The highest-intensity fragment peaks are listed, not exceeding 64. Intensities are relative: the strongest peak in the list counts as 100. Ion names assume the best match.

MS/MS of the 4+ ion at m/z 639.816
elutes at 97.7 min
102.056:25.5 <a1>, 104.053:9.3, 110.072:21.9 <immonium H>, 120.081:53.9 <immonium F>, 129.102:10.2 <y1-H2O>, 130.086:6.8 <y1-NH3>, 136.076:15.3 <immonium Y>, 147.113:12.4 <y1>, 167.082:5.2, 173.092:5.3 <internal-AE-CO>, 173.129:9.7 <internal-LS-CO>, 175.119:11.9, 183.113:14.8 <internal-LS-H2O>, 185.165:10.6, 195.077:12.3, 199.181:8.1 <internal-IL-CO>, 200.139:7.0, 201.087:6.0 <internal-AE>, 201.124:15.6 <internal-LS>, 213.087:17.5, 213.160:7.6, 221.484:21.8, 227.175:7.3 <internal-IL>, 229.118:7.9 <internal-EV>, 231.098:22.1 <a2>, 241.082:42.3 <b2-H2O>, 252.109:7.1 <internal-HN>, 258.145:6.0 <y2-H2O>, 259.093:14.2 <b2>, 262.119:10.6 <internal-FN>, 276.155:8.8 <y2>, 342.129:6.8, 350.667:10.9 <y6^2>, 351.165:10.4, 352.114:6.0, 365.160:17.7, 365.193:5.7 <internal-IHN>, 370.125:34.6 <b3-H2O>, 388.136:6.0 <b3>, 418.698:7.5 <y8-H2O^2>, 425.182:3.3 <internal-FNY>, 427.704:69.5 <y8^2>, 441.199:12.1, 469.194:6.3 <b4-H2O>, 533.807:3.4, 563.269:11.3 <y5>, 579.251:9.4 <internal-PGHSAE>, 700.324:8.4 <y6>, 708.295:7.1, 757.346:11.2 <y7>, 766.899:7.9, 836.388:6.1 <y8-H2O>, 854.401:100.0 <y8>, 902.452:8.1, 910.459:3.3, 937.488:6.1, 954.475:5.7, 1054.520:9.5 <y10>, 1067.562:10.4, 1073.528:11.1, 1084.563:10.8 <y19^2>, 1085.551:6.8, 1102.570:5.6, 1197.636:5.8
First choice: EEEVFNYIHNILSIPGHSAEEK selected as M+1
ID confidence: 90%
Elemental formula: C114H171N29O38; Theoretical neutral mass: 2554.2340 Da; Share of listed intensity explained: 73%; Precursor neutral mass: 2555.235 Da (M+1 peak); Stretches of unproven order: V4-L12, S13-I14, S18-E20

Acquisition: The biological source of the sample is Homo sapiens. Experimental condition: material: kidney tissue; method: LC-MS/MS, Q Exactive HF. Protease for the digest: trypsin. Fragmentation: HCD.